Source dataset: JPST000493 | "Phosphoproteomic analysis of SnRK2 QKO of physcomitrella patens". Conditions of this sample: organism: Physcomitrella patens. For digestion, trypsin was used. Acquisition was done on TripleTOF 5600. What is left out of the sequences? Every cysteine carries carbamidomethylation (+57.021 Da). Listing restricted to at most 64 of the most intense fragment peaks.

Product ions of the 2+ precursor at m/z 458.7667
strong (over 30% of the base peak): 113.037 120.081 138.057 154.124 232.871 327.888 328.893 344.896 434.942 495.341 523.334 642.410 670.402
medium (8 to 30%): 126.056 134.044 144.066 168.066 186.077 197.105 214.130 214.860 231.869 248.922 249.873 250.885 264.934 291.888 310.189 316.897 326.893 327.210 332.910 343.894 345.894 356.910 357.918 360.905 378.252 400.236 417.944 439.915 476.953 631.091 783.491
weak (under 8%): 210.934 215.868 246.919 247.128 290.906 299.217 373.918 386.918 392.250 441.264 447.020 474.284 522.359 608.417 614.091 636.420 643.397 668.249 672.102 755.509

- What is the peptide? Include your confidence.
  GRLPVFLD (good, 95%)

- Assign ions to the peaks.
  m/z 134.044: y1
m/z 247.128: y2
m/z 214.130: b2
m/z 327.210: b3
m/z 523.334: b5
m/z 670.402: b6
m/z 783.491: b7
m/z 392.250: b7++
m/z 197.105: b2-NH3
m/z 310.189: b3-NH3
m/z 299.217: a3
m/z 495.341: a5
m/z 642.410: a6
m/z 120.081: immonium F

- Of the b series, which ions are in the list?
  b2, b3, b5, b6 and b7.

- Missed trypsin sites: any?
  missed=1; after R2.